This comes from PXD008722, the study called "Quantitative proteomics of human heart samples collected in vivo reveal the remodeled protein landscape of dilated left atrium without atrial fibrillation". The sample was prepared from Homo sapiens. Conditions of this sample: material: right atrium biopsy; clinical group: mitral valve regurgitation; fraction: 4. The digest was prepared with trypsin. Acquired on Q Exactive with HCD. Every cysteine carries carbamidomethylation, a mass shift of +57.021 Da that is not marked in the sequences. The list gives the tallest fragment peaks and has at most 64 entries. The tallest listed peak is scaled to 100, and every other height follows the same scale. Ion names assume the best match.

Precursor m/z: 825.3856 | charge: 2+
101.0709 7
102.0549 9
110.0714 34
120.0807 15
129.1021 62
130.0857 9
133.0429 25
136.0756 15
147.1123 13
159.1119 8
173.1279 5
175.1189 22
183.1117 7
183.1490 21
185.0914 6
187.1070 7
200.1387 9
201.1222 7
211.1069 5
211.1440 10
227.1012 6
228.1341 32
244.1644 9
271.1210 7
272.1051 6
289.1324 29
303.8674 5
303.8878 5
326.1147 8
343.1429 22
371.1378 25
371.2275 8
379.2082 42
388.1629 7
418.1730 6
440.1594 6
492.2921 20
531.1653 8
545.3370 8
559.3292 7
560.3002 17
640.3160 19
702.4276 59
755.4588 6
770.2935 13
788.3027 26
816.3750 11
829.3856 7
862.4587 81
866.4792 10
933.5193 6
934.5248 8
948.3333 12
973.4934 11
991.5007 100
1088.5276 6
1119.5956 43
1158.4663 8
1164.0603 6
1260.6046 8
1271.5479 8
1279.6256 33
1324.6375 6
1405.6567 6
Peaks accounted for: 175.1189 y1, 379.2082 y3, 492.2921 y4, 702.4276 y6, 862.4587 y7, 991.5007 y8, 1119.5956 y9, 560.3002 y9²⁺, 1279.6256 y10, 640.3160 y10²⁺, 371.1378 b3, 531.1653 b4, 788.3027 b6, 948.3333 b7, 1158.4663 b9, 1271.5479 b10, 973.4934 y8-H2O, 770.2935 b6-H2O, 133.0429 a1, 343.1429 a3, 816.3750 precursor-H2O²⁺, 183.1117 N(-nh3)I-CO internal, 183.1490 PI-CO internal, 211.1069 N(-nh3)I internal, 211.1440 PI internal, 289.1324 CK internal, 418.1730 CKE internal, 102.0549 imm. E, 120.0807 imm. F
Top candidate: CN(-nh3)ICKECPIIGFR
Assignment confidence: likely
Observed mass: 1648.757 Da